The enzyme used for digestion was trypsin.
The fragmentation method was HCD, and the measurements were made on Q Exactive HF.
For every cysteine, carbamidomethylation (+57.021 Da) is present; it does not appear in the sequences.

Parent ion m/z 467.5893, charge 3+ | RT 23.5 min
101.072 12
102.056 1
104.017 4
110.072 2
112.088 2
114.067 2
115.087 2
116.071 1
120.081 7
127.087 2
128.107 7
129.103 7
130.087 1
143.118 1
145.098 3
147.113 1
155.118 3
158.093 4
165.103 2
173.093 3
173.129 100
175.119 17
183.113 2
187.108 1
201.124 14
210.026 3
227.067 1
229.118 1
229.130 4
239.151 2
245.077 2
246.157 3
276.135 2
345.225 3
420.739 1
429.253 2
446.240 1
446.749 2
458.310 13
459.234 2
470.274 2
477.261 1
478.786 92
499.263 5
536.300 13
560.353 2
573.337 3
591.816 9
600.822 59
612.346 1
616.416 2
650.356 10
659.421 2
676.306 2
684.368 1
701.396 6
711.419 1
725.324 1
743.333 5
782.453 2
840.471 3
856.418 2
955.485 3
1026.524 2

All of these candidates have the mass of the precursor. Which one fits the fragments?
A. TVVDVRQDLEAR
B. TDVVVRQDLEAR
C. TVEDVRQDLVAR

Option C, TVEDVRQDLVAR. Matched b and y fragment ions: 5 for A, 3 for B and 12 for C.

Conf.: firm
Annotation:
y1 +R	175.119
y2 +A	246.157
y3 +V	345.225
y4 +L	458.310
y5 +D	573.337
y6 +Q	701.396
y7²⁺ +R	429.253
y8²⁺ +V	478.786
y9²⁺ +D	536.300
y10²⁺ +E	600.822
y11²⁺ +V	650.356
b2 +TV	201.124
y1-NH3	158.093
y2-NH3	229.130
y6-NH3	684.368
y7-NH3	840.471
y7-NH3²⁺	420.739
y8-NH3²⁺	470.274
y10-H2O²⁺	591.816
b2-H2O	183.113
a2	173.129
internal ED-H2O	227.067
internal VE	229.118
internal ED	245.077
internal DVRQ	499.263
immonium Q	101.072
immonium E	102.056
immonium R-NH3	112.088